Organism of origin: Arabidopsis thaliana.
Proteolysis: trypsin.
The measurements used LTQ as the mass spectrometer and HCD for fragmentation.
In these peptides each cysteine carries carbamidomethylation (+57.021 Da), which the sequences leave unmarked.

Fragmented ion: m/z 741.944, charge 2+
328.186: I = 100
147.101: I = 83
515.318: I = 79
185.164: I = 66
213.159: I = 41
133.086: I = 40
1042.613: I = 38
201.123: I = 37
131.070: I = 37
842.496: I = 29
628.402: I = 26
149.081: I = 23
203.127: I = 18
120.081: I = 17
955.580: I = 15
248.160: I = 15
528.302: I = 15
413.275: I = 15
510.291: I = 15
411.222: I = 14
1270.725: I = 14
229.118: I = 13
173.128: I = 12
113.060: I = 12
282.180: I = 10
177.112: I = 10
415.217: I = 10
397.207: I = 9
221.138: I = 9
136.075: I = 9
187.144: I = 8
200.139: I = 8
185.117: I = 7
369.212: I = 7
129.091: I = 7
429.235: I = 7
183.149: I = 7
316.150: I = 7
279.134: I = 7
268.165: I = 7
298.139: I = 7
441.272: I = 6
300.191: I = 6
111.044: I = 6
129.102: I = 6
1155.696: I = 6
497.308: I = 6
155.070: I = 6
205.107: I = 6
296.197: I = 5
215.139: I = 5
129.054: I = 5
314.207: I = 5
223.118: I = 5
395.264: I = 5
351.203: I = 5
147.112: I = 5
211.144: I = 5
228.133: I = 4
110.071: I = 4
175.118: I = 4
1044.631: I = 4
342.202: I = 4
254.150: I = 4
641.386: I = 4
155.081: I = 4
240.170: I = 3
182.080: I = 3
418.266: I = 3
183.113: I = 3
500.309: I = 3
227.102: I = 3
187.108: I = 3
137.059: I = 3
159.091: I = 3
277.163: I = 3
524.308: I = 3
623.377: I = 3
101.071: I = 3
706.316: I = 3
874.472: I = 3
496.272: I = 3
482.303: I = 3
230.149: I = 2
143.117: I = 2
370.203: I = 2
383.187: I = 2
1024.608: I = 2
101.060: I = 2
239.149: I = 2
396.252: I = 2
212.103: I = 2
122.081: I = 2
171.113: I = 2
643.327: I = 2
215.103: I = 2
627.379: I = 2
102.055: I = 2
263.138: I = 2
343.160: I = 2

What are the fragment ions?
147.112 (y1) | 248.160 (y2) | 418.266 (y4) | 515.318 (y5) | 628.402 (y6) | 842.496 (y8) | 955.580 (y9) | 1042.613 (y10) | 1155.696 (y11) | 1270.725 (y12) | 213.159 (b2) | 328.186 (b3) | 441.272 (b4) | 528.302 (b5) | 641.386 (b6) | 129.102 (y1-H2O) | 230.149 (y2-H2O) | 497.308 (y5-H2O) | 1024.608 (y10-H2O) | 510.291 (b5-H2O) | 623.377 (b6-H2O) | 185.164 (a2) | 300.191 (a3) | 413.275 (a4) | 500.309 (a5) | 143.117 (GI-CO internal) | 155.081 (PG internal) | 171.113 (GI internal) | 173.128 (IS-CO internal) | 183.113 (IS-H2O internal) | 183.149 (LP-CO internal) | 187.108 (VD-CO internal) | 187.144 (IT-CO internal) | 201.123 (IS internal) | 211.144 (LP internal) | 215.103 (VD internal) | 215.139 (IT internal) | 229.118 (LD internal) | 268.165 (LPG internal) | 296.197 (ISL-H2O internal) | 298.139 (DIS-H2O internal) | 314.207 (ISL internal) | 316.150 (DIS internal) | 342.202 (LDI internal) | 369.212 (PGIT internal) | 415.217 (SLVD internal) | 429.235 (LDIS internal)

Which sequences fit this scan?
VLDISLVDLPGITK
Probability correct: 99%

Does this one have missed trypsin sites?
Count: 0.

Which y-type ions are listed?
y1, y2, y4, y5, y6, y8, y9, y10, y11 and y12.